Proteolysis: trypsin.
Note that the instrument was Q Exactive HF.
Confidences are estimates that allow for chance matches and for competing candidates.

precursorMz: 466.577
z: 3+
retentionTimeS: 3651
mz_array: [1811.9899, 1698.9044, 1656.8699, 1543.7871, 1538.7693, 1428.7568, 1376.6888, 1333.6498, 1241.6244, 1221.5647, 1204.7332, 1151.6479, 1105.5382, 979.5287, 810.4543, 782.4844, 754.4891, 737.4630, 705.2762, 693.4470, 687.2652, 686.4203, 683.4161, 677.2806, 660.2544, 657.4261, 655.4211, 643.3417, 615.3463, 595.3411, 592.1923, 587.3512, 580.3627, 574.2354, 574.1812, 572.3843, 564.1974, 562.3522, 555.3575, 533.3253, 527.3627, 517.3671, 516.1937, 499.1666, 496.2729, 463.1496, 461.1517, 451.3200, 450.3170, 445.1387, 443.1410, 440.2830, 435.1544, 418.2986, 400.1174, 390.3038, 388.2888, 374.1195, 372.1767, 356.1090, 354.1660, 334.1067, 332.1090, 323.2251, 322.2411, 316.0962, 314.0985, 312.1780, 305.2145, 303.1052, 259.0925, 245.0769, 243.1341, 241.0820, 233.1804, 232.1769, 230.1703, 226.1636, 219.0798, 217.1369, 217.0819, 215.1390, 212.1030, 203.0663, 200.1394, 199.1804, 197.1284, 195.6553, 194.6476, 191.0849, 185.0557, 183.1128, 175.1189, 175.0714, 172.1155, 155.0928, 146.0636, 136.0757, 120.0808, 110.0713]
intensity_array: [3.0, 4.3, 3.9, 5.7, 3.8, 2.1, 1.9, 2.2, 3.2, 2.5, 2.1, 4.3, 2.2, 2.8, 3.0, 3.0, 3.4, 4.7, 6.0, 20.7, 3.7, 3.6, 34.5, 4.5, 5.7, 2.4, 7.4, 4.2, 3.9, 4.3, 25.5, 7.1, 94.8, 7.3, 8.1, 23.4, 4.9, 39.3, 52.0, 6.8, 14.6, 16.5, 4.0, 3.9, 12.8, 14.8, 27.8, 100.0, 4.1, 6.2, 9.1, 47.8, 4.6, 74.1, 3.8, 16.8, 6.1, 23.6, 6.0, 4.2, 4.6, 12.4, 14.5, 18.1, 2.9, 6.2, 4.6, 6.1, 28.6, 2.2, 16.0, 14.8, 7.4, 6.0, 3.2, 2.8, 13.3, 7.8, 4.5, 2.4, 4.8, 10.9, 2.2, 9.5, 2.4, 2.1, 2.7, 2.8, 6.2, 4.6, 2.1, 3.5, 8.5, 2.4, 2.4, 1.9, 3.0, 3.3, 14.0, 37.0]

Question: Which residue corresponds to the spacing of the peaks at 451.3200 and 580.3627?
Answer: The peaks are 129.0427 apart, matching glutamate (E) with residue mass 129.0426.

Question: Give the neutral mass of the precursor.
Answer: The neutral mass is 1396.709 Da, from (m/z − 1.00728) × 3.

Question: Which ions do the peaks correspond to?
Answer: 451.32 = y1+ | 226.16 = y1++ | 580.36 = y2+ | 693.45 = y3+ | 219.08 = b2+ | 334.11 = b3+ | 463.15 = b4+ | 592.19 = b5+ | 705.28 = b6+ | 562.35 = y2-H2O+ | 316.10 = b3-H2O+ | 445.14 = b4-H2O+ | 574.18 = b5-H2O+ | 687.27 = b6-H2O+ | 191.08 = a2+ | 435.15 = a4+ | 564.20 = a5+ | 677.28 = a6+ | 314.10 = int SDE-H2O | 332.11 = int SDE | 354.17 = int EEI-H2O | 356.11 = int DEE-H2O | 372.18 = int EEI | 374.12 = int DEE | 461.15 = int SDEE | 305.21 = intact tag

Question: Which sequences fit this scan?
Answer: MSDEEILEK(+304.21)
Posterior probability: 0.99
Could also be: -

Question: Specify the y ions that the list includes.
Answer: y1, y2 and y3.